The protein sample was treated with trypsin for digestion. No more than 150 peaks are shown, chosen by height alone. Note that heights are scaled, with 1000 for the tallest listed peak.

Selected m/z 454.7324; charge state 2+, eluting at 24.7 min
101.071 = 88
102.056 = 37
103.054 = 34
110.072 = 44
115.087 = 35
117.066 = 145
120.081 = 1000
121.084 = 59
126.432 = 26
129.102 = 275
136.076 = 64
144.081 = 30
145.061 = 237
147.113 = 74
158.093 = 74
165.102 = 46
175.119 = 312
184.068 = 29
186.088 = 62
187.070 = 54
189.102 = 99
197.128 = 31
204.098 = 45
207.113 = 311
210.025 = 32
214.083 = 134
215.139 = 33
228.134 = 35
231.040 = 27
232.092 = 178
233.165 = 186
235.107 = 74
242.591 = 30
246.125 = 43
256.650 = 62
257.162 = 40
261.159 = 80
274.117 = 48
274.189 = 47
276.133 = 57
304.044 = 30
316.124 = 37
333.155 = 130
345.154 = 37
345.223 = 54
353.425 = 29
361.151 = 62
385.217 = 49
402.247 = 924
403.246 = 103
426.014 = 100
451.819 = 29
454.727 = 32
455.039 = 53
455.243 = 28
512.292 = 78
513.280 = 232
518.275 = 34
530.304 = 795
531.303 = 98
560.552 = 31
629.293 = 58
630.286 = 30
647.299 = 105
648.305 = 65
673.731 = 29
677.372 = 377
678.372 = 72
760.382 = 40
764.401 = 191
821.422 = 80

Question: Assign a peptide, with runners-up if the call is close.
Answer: SGSFQGAVR (99%)

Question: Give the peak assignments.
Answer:
120.081: F immonium
402.247: y4
530.304: y5
677.372: y6
175.119: y1
207.113: internal-SF-CO
145.061: b2
513.280: y5-NH3
764.401: y7
232.092: b3
117.066: a2
214.083: b3-H2O
333.155: internal-FQG
403.246: y4 13C
531.303: y5 13C
101.071: Q immonium
821.422: y8
158.093: y1-NH3
235.107: internal-SF
678.372: y6 13C
361.151: b4-H2O
186.088: internal-QG
121.084: F immonium 13C
276.133: internal-FQ
345.223: y3
385.217: y4-NH3
274.189: y2
204.098: a3
257.162: y2-NH3
228.134: internal-GAV